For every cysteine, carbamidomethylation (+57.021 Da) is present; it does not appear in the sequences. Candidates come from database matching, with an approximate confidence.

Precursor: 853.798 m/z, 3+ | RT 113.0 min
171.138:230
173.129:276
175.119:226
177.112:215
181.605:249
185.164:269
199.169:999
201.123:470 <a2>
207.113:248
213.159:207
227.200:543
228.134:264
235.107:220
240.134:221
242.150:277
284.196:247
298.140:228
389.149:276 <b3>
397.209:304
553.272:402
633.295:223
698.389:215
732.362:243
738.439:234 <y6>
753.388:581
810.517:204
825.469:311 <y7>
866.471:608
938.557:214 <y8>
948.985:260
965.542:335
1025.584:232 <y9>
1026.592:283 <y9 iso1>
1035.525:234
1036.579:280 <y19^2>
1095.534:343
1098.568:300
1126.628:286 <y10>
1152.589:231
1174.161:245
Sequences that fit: {"DICVFLAPIFSGLTSISTYLLTK": "90%"}
Calculated monoisotopic mass: 2558.3706 Da
Explained intensity: 21%
Bond coverage: 7 of 22
Source protein: dolichyl-diphosphooligosaccharide--protein glycotransferase (Stt3B, Q7KN63)
Location: 138-160
Species: Drosophila melanogaster
Observed mass: 2558.372 Da

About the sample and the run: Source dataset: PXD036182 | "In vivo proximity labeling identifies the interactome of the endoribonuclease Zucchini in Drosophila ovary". This sample is of Drosophila melanogaster origin. Recorded for this sample: material: ovary; genotype: transgenic Zucchini-TurboID; treatment: bait: Zucchini-TurboID; extract: streptavidin-enriched biotinylated peptides. The peptides result from digestion with trypsin. The mass spectrometer used was Orbitrap Eclipse, with HCD as the fragmentation method.